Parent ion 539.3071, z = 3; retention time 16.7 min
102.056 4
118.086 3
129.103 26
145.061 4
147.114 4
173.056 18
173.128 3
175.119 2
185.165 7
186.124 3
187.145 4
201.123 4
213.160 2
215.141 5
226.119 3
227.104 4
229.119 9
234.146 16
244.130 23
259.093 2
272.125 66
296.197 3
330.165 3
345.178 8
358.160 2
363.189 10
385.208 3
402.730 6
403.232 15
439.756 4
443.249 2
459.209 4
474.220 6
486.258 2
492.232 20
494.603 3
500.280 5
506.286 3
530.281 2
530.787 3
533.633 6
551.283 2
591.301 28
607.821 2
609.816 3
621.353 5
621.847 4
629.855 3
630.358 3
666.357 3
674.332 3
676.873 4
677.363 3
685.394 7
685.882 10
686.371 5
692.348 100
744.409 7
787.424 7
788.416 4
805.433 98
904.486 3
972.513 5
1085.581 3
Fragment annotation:
102.056 → Imm-E
118.086 → y1
186.124 → b2
229.119 → y2-H2O
533.633 → p-NH3 3+
609.816 → y11 2+
621.353 → b12 2+
666.357 → y12 2+
676.873 → b13-NH3 2+
685.394 → b13 2+
744.409 → y14 2+
Top candidate: KGVLTVAREETGKEV - very likely, 90%
Modifications: none | Formula: C69H122N20O24 | Calculated monoisotopic mass: 1614.8941 Da | Matched intensity: 8% | Bonds covered: 7 of 14 | Source protein: PASTA domain-containing protein (SAMN02745219_00291, A0A1M6B343) | Location: 57-71 | Residues the ladder does not order: T5-G12

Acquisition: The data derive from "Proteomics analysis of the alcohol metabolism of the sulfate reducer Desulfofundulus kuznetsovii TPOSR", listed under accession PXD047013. The sample derives from Desulfofundulus sp. TPOSR. Sample conditions: strain: TPOSR (DSM 110707); genome: GCF_011393055.1; material: cells; treatment: lactate (20 mM) as electron donor; time: mid-exponential phase. Digest: trypsin. Fragmentation was carried out by HCD, with Orbitrap Exploris 480 as the instrument.